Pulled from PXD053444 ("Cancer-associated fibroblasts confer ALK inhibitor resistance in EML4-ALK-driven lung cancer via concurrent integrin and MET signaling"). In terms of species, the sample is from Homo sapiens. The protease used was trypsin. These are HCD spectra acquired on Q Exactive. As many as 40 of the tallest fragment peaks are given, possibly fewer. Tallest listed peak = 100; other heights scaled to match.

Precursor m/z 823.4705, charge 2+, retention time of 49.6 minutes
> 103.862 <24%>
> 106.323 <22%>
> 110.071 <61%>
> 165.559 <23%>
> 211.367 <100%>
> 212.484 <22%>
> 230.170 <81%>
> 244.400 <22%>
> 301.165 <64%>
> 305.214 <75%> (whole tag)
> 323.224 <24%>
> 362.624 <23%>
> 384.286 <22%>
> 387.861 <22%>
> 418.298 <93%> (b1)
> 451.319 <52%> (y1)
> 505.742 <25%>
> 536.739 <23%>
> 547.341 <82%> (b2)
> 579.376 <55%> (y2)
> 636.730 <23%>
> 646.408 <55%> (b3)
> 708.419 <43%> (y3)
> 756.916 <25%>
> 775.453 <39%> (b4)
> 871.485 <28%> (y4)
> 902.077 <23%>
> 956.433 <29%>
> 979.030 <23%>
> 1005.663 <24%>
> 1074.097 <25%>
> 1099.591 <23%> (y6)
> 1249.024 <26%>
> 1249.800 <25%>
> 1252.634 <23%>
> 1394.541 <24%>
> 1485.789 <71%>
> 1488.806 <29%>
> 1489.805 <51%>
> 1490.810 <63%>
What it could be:
  [TMTpro]-LEVEYEQK[TMTpro]: 0.99
Theoretical neutral mass: 1644.9220 Da
Precursor error: +2.7 ppm
Share of listed intensity explained: 34%
Taxon: Homo sapiens
Residues whose order the peaks leave open: none